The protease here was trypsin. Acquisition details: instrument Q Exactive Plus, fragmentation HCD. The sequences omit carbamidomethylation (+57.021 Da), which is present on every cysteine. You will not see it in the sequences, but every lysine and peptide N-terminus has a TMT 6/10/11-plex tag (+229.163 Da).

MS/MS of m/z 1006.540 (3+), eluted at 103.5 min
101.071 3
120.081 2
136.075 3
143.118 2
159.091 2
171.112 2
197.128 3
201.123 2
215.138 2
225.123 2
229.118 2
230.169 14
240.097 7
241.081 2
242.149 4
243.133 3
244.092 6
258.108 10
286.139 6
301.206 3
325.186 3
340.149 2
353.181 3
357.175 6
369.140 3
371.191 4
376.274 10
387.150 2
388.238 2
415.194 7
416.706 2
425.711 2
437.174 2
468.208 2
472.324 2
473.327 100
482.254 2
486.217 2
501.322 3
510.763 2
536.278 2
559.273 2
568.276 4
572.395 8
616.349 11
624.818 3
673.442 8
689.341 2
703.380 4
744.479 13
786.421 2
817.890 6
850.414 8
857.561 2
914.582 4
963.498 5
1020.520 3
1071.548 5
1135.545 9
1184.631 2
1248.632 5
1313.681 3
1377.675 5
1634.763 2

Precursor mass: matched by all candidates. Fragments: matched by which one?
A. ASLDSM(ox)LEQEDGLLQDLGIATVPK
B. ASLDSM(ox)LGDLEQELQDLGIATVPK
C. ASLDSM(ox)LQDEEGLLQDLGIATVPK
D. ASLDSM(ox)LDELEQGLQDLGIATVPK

Option B. Count of matched b and y ions: 15 for A, 19 for B, 15 for C and 15 for D.

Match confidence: 99%
Labelled peaks: y1 376.27 | y2 473.33 | y3 572.40 | y4 673.44 | y5 744.48 | y6 857.56 | y7 914.58 | b1 301.21 | b2 388.24 | b3 501.32 | b4 616.35 | b5 703.38 | b6 850.41 | b7 963.50 | b8 1020.52 | b9 1135.55 | b10 1248.63 | b11 1377.68 | b13 1634.76 | b6-CH4SO 786.42 | b9-CH4SO 1071.55 | b10-CH4SO 1184.63 | b11-CH4SO 1313.68 | LG-CO internal 143.12 | LG internal 171.11 | VP internal 197.13 | SL internal 201.12 | LE-CO internal 215.14 | LE-H2O internal 225.12 | LD internal 229.12 | EQ-H2O internal 240.10 | LQ internal 242.15 | LE internal 243.13 | QD internal 244.09 | EQ internal 258.11 | LGD internal 286.14 | LEQ-H2O internal 353.18 | LQD internal 357.18 | EQE-H2O internal 369.14 | LEQ internal 371.19 | EQE internal 387.15 | DLEQ internal 486.22 | Q immonium 101.07 | tag ion 230.17